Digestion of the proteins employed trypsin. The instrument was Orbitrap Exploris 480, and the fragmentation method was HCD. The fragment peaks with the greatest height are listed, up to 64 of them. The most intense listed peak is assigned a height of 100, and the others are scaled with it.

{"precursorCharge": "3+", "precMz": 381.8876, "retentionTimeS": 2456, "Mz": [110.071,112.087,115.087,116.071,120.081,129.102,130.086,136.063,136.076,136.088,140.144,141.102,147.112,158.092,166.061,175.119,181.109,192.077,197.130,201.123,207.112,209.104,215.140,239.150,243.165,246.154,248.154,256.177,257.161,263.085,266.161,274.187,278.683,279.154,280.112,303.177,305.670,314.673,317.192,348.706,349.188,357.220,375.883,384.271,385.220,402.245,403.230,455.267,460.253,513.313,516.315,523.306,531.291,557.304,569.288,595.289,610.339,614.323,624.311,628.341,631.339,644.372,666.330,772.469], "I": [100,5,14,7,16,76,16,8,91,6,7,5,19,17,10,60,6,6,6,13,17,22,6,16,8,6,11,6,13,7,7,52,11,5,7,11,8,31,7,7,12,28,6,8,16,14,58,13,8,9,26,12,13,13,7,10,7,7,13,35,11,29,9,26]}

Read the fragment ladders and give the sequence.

The neutral mass is 1142.641 Da for the 3+ precursor at m/z 381.8876.

Beginning at water plus a proton (19.018), read the y ions from the C-terminus:
y1 175.119: +156.101 = R
y2 274.187: +99.068 = V
y3 403.230: +129.043 = E
y4 516.315: +113.085 = L/I
y5 631.339: +115.024 = D
MH+ exceeds the last y ion by 512.31, corresponding to an unassigned stretch

From a start of one proton (1.007), the b ions read from the N-terminal end:
b2 256.177: +255.170 = a gap that fits R + V (order open)
b3 384.271: +128.094 = K
b4 513.313: +129.042 = E
b5 628.341: +115.028 = D

What the steps support is (255.170 Da)KEDLEVR; they leave the rest open. Each L may be isoleucine.

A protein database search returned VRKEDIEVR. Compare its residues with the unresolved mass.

VR weighs 255.170, for the gap of 255.170.
Peptide mass: 1142.641 Da (calculated).

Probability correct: 0.99
Fragment matches: immonium R-NH3 112.09, b2-NH3++ 120.08, y1-NH3 158.09, y1 175.12, b2-NH3 239.15, b4-H2O++ 248.15, b2 256.18, b4++ 257.16, y2 274.19, b5-H2O++ 305.67, b5++ 314.67, precursor-H2O+++ 375.88, b3 384.27, y3-H2O 385.22, y3 403.23, b4 513.31, y4 516.32, b5 628.34, y5 631.34